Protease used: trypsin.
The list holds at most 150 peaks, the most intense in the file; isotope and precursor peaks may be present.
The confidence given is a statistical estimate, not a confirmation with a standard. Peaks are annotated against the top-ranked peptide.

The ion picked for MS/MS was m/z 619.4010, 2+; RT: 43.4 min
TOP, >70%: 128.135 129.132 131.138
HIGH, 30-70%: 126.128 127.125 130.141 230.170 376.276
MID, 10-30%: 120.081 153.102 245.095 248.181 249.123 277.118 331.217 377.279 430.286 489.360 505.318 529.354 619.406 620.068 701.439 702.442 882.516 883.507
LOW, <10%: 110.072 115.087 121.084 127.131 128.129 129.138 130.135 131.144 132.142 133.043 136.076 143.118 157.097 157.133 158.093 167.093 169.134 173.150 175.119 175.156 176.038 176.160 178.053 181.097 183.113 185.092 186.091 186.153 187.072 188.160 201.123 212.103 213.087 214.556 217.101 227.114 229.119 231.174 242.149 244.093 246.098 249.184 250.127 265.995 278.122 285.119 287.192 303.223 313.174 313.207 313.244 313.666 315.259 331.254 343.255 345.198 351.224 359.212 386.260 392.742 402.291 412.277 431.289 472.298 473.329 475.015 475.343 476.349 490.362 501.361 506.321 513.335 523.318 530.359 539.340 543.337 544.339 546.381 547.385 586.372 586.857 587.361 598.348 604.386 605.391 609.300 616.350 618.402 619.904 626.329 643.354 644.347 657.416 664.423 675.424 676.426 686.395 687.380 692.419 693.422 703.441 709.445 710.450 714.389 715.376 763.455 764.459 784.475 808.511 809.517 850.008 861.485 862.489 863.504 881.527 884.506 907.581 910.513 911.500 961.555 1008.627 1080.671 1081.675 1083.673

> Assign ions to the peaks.
376.28 → y1 +K[+229.1629]
475.34 → y2 +V
546.38 → y3 +A
709.45 → y4 +Y
808.51 → y5 +V
907.58 → y6 +V
331.22 → b1 +[+229.1629]-T
430.29 → b2 +V
529.35 → b3 +V
692.42 → b4 +Y
763.46 → b5 +A
412.28 → b2-18
303.22 → a1
402.29 → a2
501.36 → a3
664.42 → a4
136.08 → immonium Y
230.17 → whole tag
126.13 → tag reporter
127.13 → tag reporter
127.13 → tag reporter
128.13 → tag reporter
128.14 → tag reporter
129.13 → tag reporter
129.14 → tag reporter
130.14 → tag reporter
130.14 → tag reporter
131.14 → tag reporter
131.14 → tag reporter
132.14 → tag reporter iso1
231.17 → whole tag iso1
377.28 → y1 iso1
431.29 → b2 iso1
476.35 → y2 iso1
530.36 → b3 iso1
547.39 → y3 iso1
693.42 → b4 iso1
710.45 → y4 iso1
764.46 → b5 iso1
809.52 → y5 iso1

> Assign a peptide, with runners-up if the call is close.
[+229.1629]-TVVYAVK[+229.1629]
Estimated confidence: 0.99